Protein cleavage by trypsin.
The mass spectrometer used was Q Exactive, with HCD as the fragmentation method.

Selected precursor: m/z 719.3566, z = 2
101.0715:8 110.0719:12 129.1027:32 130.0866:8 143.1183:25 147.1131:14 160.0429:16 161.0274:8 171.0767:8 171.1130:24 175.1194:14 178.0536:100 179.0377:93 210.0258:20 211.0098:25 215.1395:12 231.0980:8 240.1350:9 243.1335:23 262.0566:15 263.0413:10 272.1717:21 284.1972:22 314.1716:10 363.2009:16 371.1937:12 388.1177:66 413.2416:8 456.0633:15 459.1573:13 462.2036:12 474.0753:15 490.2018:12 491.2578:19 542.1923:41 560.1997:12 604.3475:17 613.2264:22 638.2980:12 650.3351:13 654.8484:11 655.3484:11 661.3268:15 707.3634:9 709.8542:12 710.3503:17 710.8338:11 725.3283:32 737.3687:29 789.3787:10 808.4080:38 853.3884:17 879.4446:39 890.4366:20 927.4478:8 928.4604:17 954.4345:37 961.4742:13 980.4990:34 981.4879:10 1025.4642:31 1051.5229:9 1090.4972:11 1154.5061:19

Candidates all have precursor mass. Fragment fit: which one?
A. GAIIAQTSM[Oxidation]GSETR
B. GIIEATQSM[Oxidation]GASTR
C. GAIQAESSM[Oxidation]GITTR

B fits best.

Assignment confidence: secure, 99%
Peaks accounted for:
- 175.1194: y1
- 363.2009: y3
- 491.2578: y5
- 638.2980: y6
- 725.3283: y7
- 853.3884: y8
- 954.4345: y9
- 1025.4642: y10
- 1154.5061: y11
- 171.1130: b2
- 284.1972: b3
- 413.2416: b4
- 661.3268: y7-CH4SO
- 890.4366: y9-CH4SO
- 961.4742: y10-CH4SO
- 143.1183: a2
- 710.3503: parent-H2O^2
- 710.8338: parent-NH3^2
- 314.1716: int IEA
- 101.0715: immonium Q